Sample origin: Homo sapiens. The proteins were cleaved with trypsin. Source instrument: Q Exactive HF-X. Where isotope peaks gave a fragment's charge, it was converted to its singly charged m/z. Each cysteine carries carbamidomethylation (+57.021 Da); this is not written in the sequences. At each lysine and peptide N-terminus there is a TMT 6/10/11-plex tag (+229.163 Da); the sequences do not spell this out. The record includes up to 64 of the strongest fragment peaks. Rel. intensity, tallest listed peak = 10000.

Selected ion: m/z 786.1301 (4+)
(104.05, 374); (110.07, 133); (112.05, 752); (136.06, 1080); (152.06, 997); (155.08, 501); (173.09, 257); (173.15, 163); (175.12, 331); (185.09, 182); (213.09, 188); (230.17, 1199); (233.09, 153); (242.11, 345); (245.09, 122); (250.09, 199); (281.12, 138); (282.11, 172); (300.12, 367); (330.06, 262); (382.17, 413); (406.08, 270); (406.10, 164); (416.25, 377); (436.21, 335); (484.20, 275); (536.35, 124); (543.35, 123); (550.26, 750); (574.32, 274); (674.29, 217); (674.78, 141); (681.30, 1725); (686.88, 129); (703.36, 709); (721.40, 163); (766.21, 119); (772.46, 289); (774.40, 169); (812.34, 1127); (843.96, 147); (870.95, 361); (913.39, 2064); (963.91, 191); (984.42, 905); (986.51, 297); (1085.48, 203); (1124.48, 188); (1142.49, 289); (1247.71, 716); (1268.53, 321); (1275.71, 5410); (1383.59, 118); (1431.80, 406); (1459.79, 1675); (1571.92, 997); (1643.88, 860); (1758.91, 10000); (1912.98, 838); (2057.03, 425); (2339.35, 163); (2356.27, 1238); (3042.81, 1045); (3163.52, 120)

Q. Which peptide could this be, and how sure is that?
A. WSAEASGKPSPSDPGSGTATMMNSSSR - firm, 99%

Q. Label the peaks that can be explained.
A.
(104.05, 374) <imm M>; (110.07, 133) <?>; (112.05, 752) <?>; (136.06, 1080) <?>; (152.06, 997) <?>; (155.08, 501) <int(PG)>; (173.09, 257) <int(TA)>; (173.15, 163) <?>; (175.12, 331) <y1>; (185.09, 182) <int(PS)>; (213.09, 188) <int(DP)>; (230.17, 1199) <whole tag>; (233.09, 153) <int(TM)>; (242.11, 345) <int(PGS)>; (245.09, 122) <?>; (250.09, 199) <?>; (281.12, 138) <?>; (282.11, 172) <int(PSD-H2O)>; (300.12, 367) <int(PSD)>; (330.06, 262) <?>; (382.17, 413) <?>; (406.08, 270) <?>; (406.10, 164) <?>; (416.25, 377) <b1>; (436.21, 335) <y4>; (484.20, 275) <y9-NH3(2+)>; (536.35, 124) <?>; (543.35, 123) <?>; (550.26, 750) <y5>; (574.32, 274) <b3>; (674.29, 217) <?>; (674.78, 141) <?>; (681.30, 1725) <y6>; (686.88, 129) <b9(2+)>; (703.36, 709) <b4>; (721.40, 163) <b10-H2O(2+)>; (766.21, 119) <?>; (772.46, 289) <?>; (774.40, 169) <b5>; (812.34, 1127) <y7>; (843.96, 147) <?>; (870.95, 361) <b13-H2O(2+)>; (913.39, 2064) <y8>; (963.91, 191) <?>; (984.42, 905) <y9>; (986.51, 297) <?>; (1085.48, 203) <y10>; (1124.48, 188) <y11-H2O>; (1142.49, 289) <y11>; (1247.71, 716) <a8>; (1268.53, 321) <y13-H2O>; (1275.71, 5410) <b8>; (1383.59, 118) <y14>; (1431.80, 406) <a10>; (1459.79, 1675) <b10>; (1571.92, 997) <?>; (1643.88, 860) <b12>; (1758.91, 10000) <b13>; (1912.98, 838) <b15>; (2057.03, 425) <b17>; (2339.35, 163) <?>; (2356.27, 1238) <?>; (3042.81, 1045) <?>; (3163.52, 120) <?>

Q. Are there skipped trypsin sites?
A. The peptide contains none.

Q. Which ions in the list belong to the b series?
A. b1, b3, b4, b5, b8, b9, b10, b12, b13, b15 and b17.

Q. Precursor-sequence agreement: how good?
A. Expected m/z 786.1300; deviation +0.1 ppm.

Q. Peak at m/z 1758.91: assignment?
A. The peak at m/z 1758.91 is the ion b13, which here means the first 13 residues (WSAEASGKPSPSD), charge 1+.